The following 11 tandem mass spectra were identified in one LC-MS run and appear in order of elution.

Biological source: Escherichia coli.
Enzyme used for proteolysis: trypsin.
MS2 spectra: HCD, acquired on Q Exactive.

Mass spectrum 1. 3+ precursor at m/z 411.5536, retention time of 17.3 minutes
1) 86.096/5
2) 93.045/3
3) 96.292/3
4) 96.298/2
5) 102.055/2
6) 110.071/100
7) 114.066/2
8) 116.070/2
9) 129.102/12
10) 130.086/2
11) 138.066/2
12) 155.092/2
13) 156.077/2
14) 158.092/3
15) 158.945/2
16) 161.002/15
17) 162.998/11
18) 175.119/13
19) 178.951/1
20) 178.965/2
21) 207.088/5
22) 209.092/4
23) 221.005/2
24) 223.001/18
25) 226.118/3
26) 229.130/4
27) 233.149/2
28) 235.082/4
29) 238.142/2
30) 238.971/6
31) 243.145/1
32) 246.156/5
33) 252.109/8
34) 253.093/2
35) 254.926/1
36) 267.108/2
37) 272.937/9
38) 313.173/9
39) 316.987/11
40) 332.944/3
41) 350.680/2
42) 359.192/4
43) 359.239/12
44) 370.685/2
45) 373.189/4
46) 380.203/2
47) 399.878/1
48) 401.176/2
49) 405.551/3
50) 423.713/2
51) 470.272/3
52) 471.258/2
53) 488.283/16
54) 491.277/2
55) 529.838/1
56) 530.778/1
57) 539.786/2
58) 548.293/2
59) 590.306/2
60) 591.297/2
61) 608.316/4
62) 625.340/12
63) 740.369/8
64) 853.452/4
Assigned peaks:
| m/z | ion |
|---|---|
| 86.096 | imm L/I |
| 102.055 | imm E |
| 110.071 | imm H |
| 158.092 | y1-NH3 |
| 175.119 | y1 |
| 229.130 | y2-NH3 |
| 235.082 | b2-NH3 |
| 238.142 | b4-H2O++ |
| 243.145 | NK internal |
| 246.156 | y2 |
| 252.109 | b2 |
| 253.093 | DH internal |
| 267.108 | HE internal |
| 313.173 | y5++ |
| 359.239 | y3 |
| 370.685 | y6++ |
| 373.189 | b6++ |
| 380.203 | b3 |
| 405.551 | precursor-H2O+++ |
| 470.272 | y4-H2O |
| 471.258 | y4-NH3 |
| 488.283 | y4 |
| 491.277 | y8++ |
| 539.786 | y9-NH3++ |
| 548.293 | y9++ |
| 590.306 | b5-H2O |
| 608.316 | b5 |
| 625.340 | y5 |
| 740.369 | y6 |
| 853.452 | y7 |
Peptide: HNKLDHEIAR, probability 0.99
Modifications: none | Molecular formula: C52H85N19O16 | Explained intensity: 63% | Neutral mass: 1231.639 Da | Residues the ladder does not order: none

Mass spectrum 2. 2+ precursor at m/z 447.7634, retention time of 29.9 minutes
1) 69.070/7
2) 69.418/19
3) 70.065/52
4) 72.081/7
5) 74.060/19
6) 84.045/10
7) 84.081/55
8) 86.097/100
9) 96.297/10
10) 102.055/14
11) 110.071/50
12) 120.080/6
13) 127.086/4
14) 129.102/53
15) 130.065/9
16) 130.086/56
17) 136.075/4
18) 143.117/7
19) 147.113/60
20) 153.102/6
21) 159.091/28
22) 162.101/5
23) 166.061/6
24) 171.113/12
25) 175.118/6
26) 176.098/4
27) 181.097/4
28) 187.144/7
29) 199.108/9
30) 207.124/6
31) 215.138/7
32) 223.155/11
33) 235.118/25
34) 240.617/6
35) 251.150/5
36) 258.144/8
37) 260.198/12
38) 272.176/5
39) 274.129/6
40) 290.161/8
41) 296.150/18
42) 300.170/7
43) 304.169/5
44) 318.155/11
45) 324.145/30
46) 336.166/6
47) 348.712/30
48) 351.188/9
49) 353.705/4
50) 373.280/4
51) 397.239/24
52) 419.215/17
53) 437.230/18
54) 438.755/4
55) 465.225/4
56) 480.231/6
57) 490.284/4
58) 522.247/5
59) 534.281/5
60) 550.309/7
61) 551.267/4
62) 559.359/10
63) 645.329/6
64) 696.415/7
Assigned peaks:
| m/z | ion |
|---|---|
| 70.065 | imm P |
| 74.060 | a1 |
| 84.081 | imm K-NH3 |
| 86.097 | imm L/I |
| 110.071 | imm H |
| 129.102 | y1-H2O |
| 130.086 | y1-NH3 |
| 147.113 | y1 |
| 159.091 | imm W |
| 171.113 | a2 |
| 181.097 | b2-H2O |
| 199.108 | b2 |
| 207.124 | PH-CO internal |
| 235.118 | PH internal |
| 260.198 | y2 |
| 272.176 | WL-CO internal |
| 296.150 | HW-CO internal |
| 300.170 | WL internal |
| 318.155 | b3-H2O |
| 324.145 | HW internal |
| 336.166 | b3 |
| 348.712 | y5++ |
| 373.280 | y3 |
| 397.239 | y6++ |
| 437.230 | HWL internal |
| 438.755 | precursor-H2O++ |
| 522.247 | b4 |
| 534.281 | PHWL internal |
| 550.309 | HWLI internal |
| 559.359 | y4 |
| 696.415 | y5 |
Peptide: TPHWLIK, probability 0.99
Modifications: none | Molecular formula: C44H67N11O9 | Explained intensity: 75% | Neutral mass: 893.512 Da | Residues the ladder does not order: none

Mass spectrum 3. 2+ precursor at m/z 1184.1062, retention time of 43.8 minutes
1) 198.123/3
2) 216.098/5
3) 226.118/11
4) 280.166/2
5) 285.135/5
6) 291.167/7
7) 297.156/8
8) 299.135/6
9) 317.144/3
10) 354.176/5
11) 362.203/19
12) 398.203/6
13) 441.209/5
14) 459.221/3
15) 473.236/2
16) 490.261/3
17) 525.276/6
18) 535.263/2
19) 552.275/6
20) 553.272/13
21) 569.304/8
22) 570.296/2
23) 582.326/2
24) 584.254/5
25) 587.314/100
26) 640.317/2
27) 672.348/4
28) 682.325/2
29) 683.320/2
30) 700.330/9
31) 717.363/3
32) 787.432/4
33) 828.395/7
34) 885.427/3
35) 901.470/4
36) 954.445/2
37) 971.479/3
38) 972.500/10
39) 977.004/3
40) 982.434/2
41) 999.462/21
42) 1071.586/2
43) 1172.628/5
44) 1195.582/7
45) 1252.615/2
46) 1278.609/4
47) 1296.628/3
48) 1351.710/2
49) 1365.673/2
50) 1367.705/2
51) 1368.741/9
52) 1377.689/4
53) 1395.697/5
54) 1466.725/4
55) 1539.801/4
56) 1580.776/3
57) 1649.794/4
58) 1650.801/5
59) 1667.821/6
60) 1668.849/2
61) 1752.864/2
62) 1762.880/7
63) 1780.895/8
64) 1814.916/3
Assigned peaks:
| m/z | ion |
|---|---|
| 198.123 | PQ-CO internal |
| 216.098 | b2 |
| 226.118 | PQ internal |
| 285.135 | HF internal |
| 291.167 | y3 |
| 297.156 | PQA internal |
| 299.135 | b3-H2O |
| 317.144 | b3 |
| 354.176 | PQAG internal |
| 362.203 | y4 |
| 398.203 | b4-H2O |
| 441.209 | PQAGS internal |
| 473.236 | y5-NH3 |
| 490.261 | y5 |
| 525.276 | a5 |
| 535.263 | b5-H2O |
| 553.272 | b5 |
| 569.304 | y6-H2O |
| 570.296 | y6-NH3 |
| 582.326 | PVTVAN internal |
| 587.314 | y6 |
| 640.317 | b12-NH3++ |
| 672.348 | a6 |
| 682.325 | b6-H2O |
| 683.320 | b6-NH3 |
| 700.330 | b6 |
| 787.432 | y8 |
| 828.395 | b7 |
| 885.427 | b8 |
| 901.470 | y9 |
| 972.500 | y10 |
| 982.434 | b9-NH3 |
| 999.462 | b9 |
| 1071.586 | y11 |
| 1172.628 | y12 |
| 1195.582 | b11 |
| 1278.609 | b12-H2O |
| 1296.628 | b12 |
| 1351.710 | y14-NH3 |
| 1367.705 | a13 |
| 1368.741 | y14 |
| 1377.689 | b13-H2O |
| 1395.697 | b13 |
| 1466.725 | b14 |
| 1539.801 | y16 |
| 1580.776 | b15 |
| 1649.794 | b16-H2O |
| 1650.801 | b16-NH3 |
| 1667.821 | b16 |
| 1762.880 | b17-H2O |
| 1780.895 | b17 |
| 1814.916 | y18 |
Peptide: SQTVHFQGNPVTVANSIPQAGSK, probability 0.99
Modifications: none | Molecular formula: C102H163N31O34 | Explained intensity: 91% | Neutral mass: 2366.198 Da | Residues the ladder does not order: S1-Q2, V4-H5, P10-V11, G21-K23

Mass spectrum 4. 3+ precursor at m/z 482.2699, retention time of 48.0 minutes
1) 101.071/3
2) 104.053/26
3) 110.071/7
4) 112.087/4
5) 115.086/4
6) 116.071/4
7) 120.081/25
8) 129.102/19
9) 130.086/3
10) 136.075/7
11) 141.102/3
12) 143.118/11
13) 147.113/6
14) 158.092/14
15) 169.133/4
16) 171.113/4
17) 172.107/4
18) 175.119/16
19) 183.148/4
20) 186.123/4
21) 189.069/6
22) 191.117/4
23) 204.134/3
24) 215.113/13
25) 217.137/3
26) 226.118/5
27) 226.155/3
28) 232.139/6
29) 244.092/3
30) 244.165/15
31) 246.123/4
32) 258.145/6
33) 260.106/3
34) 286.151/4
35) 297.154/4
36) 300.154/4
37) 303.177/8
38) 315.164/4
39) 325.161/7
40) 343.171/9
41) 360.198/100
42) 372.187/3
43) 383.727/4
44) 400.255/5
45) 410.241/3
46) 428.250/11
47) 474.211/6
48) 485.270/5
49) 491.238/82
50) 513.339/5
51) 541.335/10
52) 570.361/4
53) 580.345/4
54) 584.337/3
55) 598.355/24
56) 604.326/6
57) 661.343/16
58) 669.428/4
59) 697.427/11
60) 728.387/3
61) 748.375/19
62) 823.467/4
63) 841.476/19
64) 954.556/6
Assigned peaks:
| m/z | ion |
|---|---|
| 104.053 | imm M |
| 112.087 | imm R-NH3 |
| 143.118 | LG-CO internal |
| 158.092 | y1-NH3 |
| 171.113 | LG internal |
| 175.119 | y1 |
| 186.123 | b2 |
| 189.069 | MG internal |
| 215.113 | y2-NH3 |
| 232.139 | y2 |
| 246.123 | y5++ |
| 258.145 | SGL internal |
| 260.106 | MGA internal |
| 286.151 | y3-NH3 |
| 297.154 | b3-H2O |
| 300.154 | GEI internal |
| 303.177 | y3 |
| 315.164 | b3 |
| 343.171 | y4-NH3 |
| 360.198 | y4 |
| 383.727 | b8-H2O++ |
| 400.255 | a4 |
| 410.241 | b4-H2O |
| 428.250 | b4 |
| 474.211 | y5-NH3 |
| 491.238 | y5 |
| 513.339 | a5 |
| 541.335 | b5 |
| 570.361 | a6 |
| 580.345 | b6-H2O |
| 598.355 | b6 |
| 604.326 | y6 |
| 661.343 | y7 |
| 669.428 | a7 |
| 697.427 | b7 |
| 748.375 | y8 |
| 823.467 | b9-H2O |
| 841.476 | b9 |
| 954.556 | b10 |
Peptide: KGEILGVSGLMGAGR, probability 0.99
Modifications: none | Molecular formula: C61H109N19O19S | Explained intensity: 76% | Neutral mass: 1443.788 Da | Residues the ladder does not order: K1-G2

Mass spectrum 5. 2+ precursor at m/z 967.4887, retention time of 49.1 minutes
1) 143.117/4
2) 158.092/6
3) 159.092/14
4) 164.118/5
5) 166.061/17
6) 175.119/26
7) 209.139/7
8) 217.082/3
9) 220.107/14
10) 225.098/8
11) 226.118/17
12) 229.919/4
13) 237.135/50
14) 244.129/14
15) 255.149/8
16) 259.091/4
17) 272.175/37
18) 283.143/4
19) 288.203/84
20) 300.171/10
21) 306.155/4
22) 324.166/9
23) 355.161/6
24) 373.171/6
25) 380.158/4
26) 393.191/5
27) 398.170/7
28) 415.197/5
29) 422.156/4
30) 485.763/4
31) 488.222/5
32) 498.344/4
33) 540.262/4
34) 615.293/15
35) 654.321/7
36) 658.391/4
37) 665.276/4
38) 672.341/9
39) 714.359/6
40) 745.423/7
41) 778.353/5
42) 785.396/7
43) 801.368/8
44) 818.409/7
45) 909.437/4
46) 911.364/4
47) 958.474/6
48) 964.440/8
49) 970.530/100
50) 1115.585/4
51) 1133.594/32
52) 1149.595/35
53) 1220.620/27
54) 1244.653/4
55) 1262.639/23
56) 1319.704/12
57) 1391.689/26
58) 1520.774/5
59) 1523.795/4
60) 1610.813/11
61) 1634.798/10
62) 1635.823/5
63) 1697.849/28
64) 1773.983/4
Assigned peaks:
| m/z | ion |
|---|---|
| 158.092 | y1-NH3 |
| 175.119 | y1 |
| 209.139 | a2 |
| 237.135 | b2 |
| 306.155 | b3-H2O |
| 324.166 | b3 |
| 393.191 | b4-H2O |
| 615.293 | b6 |
| 714.359 | b7 |
| 785.396 | b8 |
| 909.437 | y17-NH3++ |
| 958.474 | precursor-H2O++ |
| 1149.595 | y10 |
| 1220.620 | y11 |
| 1319.704 | y12 |
| 1523.795 | y14 |
| 1610.813 | y15 |
| 1697.849 | y16 |
Peptide: VHSSGFVAPYTLSQGLDR, probability 0.90
Modifications: none | Molecular formula: C86H132N24O27 | Explained intensity: 32% | Neutral mass: 1932.963 Da | Residues the ladder does not order: V1-H2, G5-F6, P9-D17

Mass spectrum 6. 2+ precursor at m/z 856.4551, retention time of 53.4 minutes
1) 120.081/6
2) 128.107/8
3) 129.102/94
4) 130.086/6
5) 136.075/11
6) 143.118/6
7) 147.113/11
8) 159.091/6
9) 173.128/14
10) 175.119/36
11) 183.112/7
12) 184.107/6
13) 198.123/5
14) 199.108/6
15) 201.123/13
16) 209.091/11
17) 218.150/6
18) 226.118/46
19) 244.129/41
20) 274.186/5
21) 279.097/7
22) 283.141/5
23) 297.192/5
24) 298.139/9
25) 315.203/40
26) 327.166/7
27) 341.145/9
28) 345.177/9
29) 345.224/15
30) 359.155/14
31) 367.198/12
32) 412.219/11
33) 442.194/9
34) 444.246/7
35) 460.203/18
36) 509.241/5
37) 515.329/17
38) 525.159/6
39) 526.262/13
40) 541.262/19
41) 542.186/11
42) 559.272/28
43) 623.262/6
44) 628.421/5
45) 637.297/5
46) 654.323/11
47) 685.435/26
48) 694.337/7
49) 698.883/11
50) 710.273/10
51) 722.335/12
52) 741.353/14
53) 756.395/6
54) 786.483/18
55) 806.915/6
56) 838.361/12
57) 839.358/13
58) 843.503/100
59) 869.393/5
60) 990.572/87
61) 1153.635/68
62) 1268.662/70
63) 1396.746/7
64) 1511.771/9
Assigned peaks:
| m/z | ion |
|---|---|
| 120.081 | imm F |
| 136.075 | imm Y |
| 173.128 | a2 |
| 175.119 | y1 |
| 183.112 | b2-H2O |
| 201.123 | b2 |
| 244.129 | DK internal |
| 274.186 | y2 |
| 279.097 | DY internal |
| 298.139 | b3-H2O |
| 327.166 | TDK-H2O internal |
| 345.177 | TDK internal |
| 345.224 | y3 |
| 359.155 | DKD internal |
| 444.246 | b4 |
| 460.203 | TDKD internal |
| 515.329 | y5 |
| 541.262 | b5-H2O |
| 559.272 | b5 |
| 685.435 | y7 |
| 694.337 | a6 |
| 698.883 | y13++ |
| 722.335 | b6 |
| 756.395 | y14++ |
| 786.483 | y8 |
| 806.915 | y15++ |
| 843.503 | y9 |
| 990.572 | y10 |
| 1153.635 | y11 |
| 1268.662 | y12 |
| 1396.746 | y13 |
| 1511.771 | y14 |
Peptide: VTDKDYFGTGLGIAVR, probability 0.99
Modifications: none | Molecular formula: C77H122N20O24 | Explained intensity: 63% | Neutral mass: 1710.896 Da | Residues the ladder does not order: G10-L11, G12-I13

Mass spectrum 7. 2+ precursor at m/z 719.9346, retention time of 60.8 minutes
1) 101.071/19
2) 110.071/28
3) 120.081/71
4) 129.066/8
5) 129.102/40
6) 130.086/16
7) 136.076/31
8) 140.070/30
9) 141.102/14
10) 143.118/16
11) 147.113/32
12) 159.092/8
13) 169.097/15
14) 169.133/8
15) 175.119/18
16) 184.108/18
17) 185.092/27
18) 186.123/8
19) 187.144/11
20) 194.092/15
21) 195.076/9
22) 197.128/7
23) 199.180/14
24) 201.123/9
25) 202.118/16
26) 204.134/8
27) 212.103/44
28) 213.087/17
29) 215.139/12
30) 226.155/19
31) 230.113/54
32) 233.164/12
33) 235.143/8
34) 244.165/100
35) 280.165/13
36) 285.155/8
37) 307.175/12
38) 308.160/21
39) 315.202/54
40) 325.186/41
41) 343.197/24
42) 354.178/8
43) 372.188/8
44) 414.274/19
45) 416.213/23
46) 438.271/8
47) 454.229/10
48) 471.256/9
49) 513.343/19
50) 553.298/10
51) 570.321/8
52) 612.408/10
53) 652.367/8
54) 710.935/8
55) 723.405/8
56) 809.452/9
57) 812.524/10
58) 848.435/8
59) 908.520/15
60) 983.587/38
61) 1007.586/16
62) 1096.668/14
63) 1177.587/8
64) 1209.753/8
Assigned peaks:
| m/z | ion |
|---|---|
| 101.071 | a1 |
| 129.102 | y1-H2O |
| 130.086 | y1-NH3 |
| 141.102 | AP-CO internal |
| 147.113 | y1 |
| 169.097 | AP internal |
| 187.144 | TL-CO internal |
| 197.128 | TL-H2O internal |
| 201.123 | SL internal |
| 202.118 | a2 |
| 212.103 | b2-H2O |
| 213.087 | b2-NH3 |
| 215.139 | TL internal |
| 226.155 | y2-H2O |
| 230.113 | b2 |
| 244.165 | y2 |
| 285.155 | LGN internal |
| 315.202 | y3 |
| 325.186 | b3-H2O |
| 343.197 | b3 |
| 372.188 | LGNS internal |
| 414.274 | y4 |
| 438.271 | b4-H2O |
| 513.343 | y5 |
| 612.408 | y6 |
| 710.935 | precursor-H2O++ |
| 809.452 | b8-H2O |
| 812.524 | y8 |
| 908.520 | b9-H2O |
| 983.587 | y10 |
| 1007.586 | b10-H2O |
| 1096.668 | y11 |
| 1209.753 | y12 |
Peptide: QTLLGNSLVVVAPK, probability 0.98
Modifications: none | Molecular formula: C65H115N17O19 | Explained intensity: 60% | Neutral mass: 1437.855 Da | Residues the ladder does not order: Q1-T2, G5-N6, S7-L8

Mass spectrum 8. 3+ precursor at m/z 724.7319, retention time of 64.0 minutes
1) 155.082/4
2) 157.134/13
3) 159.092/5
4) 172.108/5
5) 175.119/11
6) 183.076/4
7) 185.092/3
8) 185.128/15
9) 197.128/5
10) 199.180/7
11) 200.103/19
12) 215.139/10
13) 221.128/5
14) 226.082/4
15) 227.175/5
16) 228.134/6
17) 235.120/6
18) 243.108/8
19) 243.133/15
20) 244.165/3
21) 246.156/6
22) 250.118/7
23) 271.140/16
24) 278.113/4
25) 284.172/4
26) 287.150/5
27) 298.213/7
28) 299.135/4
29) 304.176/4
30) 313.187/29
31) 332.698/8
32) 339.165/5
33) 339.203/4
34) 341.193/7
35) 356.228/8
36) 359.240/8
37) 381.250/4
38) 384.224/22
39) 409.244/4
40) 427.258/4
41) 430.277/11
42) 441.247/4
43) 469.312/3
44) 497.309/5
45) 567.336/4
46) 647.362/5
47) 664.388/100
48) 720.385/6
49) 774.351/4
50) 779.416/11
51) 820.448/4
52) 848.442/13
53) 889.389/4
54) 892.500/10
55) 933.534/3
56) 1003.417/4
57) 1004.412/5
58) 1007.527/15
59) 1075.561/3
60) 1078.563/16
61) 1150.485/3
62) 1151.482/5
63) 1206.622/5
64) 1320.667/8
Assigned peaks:
| m/z | ion |
|---|---|
| 157.134 | a2 |
| 172.108 | AQ-CO internal |
| 175.119 | y1 |
| 185.128 | b2 |
| 199.180 | II-CO internal |
| 200.103 | AQ internal |
| 215.139 | IE-CO internal |
| 227.175 | II internal |
| 228.134 | LN internal |
| 235.120 | PH internal |
| 243.108 | NQ internal |
| 243.133 | IE internal |
| 246.156 | y2 |
| 271.140 | AQA internal |
| 284.172 | y5++ |
| 298.213 | AII internal |
| 313.187 | b3 |
| 332.698 | y6++ |
| 356.228 | a4 |
| 359.240 | y3 |
| 384.224 | b4 |
| 427.258 | AIIE internal |
| 430.277 | y4 |
| 469.312 | a5 |
| 497.309 | b5 |
| 567.336 | y5 |
| 647.362 | y6-NH3 |
| 664.388 | y6 |
| 779.416 | y7 |
| 892.500 | y8 |
| 1007.527 | y9 |
| 1078.563 | y10 |
| 1206.622 | y11 |
| 1320.667 | y12 |
Peptide: IAQAIIELNQADLDPHALAR, probability 0.99
Modifications: none | Molecular formula: C95H158N28O30 | Explained intensity: 75% | Neutral mass: 2171.174 Da | Residues the ladder does not order: I1-A2, I6-L8

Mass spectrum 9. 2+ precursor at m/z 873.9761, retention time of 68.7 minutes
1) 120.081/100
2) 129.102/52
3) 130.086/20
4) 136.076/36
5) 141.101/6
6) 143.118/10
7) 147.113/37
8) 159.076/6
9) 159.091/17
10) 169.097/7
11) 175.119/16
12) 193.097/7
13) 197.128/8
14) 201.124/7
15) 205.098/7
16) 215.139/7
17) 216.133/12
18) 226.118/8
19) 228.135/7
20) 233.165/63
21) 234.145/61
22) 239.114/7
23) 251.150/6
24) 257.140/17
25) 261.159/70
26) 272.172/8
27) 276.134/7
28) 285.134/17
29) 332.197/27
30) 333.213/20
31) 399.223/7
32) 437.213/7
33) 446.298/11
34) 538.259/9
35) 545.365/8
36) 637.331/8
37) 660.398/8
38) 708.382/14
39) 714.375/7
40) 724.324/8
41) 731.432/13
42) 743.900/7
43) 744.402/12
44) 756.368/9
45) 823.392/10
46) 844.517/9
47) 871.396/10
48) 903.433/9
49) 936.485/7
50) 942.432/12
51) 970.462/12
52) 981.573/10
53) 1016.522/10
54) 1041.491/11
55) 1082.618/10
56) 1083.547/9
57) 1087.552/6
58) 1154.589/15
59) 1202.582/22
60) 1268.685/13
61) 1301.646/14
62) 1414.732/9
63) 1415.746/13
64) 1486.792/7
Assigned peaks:
| m/z | ion |
|---|---|
| 120.081 | imm F |
| 129.102 | y1-H2O |
| 130.086 | y1-NH3 |
| 147.113 | y1 |
| 205.098 | FG internal |
| 216.133 | y2-H2O |
| 233.165 | a2 |
| 234.145 | y2 |
| 239.114 | TH internal |
| 251.150 | HL internal |
| 261.159 | b2 |
| 276.134 | AFG internal |
| 332.197 | b3 |
| 333.213 | y3 |
| 399.223 | LADV internal |
| 437.213 | HLAD internal |
| 446.298 | y4 |
| 545.365 | y5 |
| 660.398 | y6 |
| 708.382 | y13++ |
| 731.432 | y7 |
| 743.900 | y14++ |
| 744.402 | y14++ iso1 |
| 844.517 | y8 |
| 903.433 | b8 |
| 981.573 | y9 |
| 1016.522 | b9 |
| 1082.618 | y10 |
| 1087.552 | b10 |
| 1202.582 | b11 |
| 1268.685 | y12 |
| 1301.646 | b12 |
| 1414.732 | b13 |
| 1415.746 | y13 |
| 1486.792 | y14 |
Peptide: FLAFGETHLADVLVSK, probability 0.99
Modifications: none | Molecular formula: C82H127N19O23 | Explained intensity: 70% | Neutral mass: 1745.938 Da | Residues the ladder does not order: F1-L2, G5-E6

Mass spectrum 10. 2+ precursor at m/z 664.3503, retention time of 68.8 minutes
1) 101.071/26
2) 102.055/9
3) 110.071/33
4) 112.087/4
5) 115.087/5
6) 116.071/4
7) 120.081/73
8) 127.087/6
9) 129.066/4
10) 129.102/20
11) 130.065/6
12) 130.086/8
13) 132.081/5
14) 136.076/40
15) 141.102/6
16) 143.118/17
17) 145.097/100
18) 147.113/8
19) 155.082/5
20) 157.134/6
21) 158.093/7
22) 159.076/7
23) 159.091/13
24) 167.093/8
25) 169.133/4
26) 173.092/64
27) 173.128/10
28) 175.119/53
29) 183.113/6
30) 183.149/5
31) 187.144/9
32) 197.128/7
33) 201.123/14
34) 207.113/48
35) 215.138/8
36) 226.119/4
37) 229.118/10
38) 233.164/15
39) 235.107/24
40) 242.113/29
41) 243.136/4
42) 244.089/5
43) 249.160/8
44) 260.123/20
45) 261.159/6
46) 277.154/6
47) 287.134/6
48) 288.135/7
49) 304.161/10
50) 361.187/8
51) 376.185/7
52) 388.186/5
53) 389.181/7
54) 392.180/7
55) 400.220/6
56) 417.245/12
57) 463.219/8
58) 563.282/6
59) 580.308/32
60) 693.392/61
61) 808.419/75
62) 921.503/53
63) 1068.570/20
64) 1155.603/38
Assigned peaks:
| m/z | ion |
|---|---|
| 102.055 | imm E |
| 112.087 | imm R-NH3 |
| 120.081 | imm F |
| 136.076 | imm Y |
| 145.097 | a2 |
| 155.082 | b2-H2O |
| 158.093 | y1-NH3 |
| 159.076 | AS internal |
| 173.092 | b2 |
| 175.119 | y1 |
| 201.123 | LD-CO internal |
| 207.113 | SF-CO internal |
| 215.138 | IE-CO internal |
| 229.118 | LD internal |
| 233.164 | FL-CO internal |
| 235.107 | SF internal |
| 242.113 | b3-H2O |
| 243.136 | IE internal |
| 249.160 | IY-CO internal |
| 260.123 | b3 |
| 261.159 | FL internal |
| 277.154 | IY internal |
| 287.134 | y2-NH3 |
| 304.161 | y2 |
| 376.185 | FLD internal |
| 389.181 | b4-H2O |
| 392.180 | DIY internal |
| 400.220 | y3-NH3 |
| 417.245 | y3 |
| 463.219 | SFLD internal |
| 563.282 | y4-NH3 |
| 580.308 | y4 |
| 693.392 | y5 |
| 808.419 | y6 |
| 921.503 | y7 |
| 1068.570 | y8 |
| 1155.603 | y9 |
Peptide: TASFLDIYIER, probability 0.99
Modifications: none | Molecular formula: C61H94N14O19 | Explained intensity: 79% | Neutral mass: 1326.686 Da | Residues the ladder does not order: T1-A2

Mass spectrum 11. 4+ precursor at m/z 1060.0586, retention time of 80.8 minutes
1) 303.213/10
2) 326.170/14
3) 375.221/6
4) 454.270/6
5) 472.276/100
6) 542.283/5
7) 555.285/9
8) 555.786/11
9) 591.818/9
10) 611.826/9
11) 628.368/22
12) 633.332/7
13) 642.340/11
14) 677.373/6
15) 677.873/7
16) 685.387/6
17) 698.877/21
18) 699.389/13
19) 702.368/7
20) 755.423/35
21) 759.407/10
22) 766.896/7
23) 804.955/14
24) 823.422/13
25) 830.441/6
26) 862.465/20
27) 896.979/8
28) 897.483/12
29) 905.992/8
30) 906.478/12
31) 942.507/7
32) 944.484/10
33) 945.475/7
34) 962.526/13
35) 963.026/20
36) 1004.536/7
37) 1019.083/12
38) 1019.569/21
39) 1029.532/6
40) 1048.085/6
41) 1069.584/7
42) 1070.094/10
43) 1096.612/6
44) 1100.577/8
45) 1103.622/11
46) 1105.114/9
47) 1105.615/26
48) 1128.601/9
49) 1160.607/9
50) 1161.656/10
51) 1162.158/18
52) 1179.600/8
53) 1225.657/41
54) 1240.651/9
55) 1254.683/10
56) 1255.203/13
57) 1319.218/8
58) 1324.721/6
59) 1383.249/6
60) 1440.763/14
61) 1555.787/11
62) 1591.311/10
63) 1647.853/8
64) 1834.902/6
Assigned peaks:
| m/z | ion |
|---|---|
| 326.170 | PVE internal |
| 375.221 | y3 |
| 454.270 | y4-H2O |
| 472.276 | y4 |
| 542.283 | b9++ |
| 591.818 | b10++ |
| 628.368 | y6 |
| 633.332 | b11-H2O++ |
| 642.340 | b11++ |
| 698.877 | b12++ |
| 755.423 | b13++ |
| 759.407 | y7 |
| 804.955 | b14++ |
| 830.441 | y8 |
| 862.465 | b15++ |
| 896.979 | b16-H2O++ |
| 897.483 | b16-NH3++ |
| 905.992 | b16++ |
| 944.484 | y9 |
| 962.526 | b17++ |
| 963.026 | b17++ iso1 |
| 1019.083 | b18++ |
| 1069.584 | b19++ |
| 1070.094 | b19++ iso1 |
| 1096.612 | b20-NH3++ |
| 1105.114 | b20++ |
| 1128.601 | y11 |
| 1161.656 | b21++ |
| 1162.158 | b21++ iso1 |
| 1254.683 | b23++ |
Peptide: RRPVETNETVTLLVDSLITAIGEQQDTEALNAMGVPLDK, probability 0.99
Modifications: none | Molecular formula: C181H306N50O64S | Explained intensity: 56% | Neutral mass: 4236.205 Da | Residues the ladder does not order: R1-T9, G22-E23, Q24-E28, A29-L30, G34-V35, L37-K39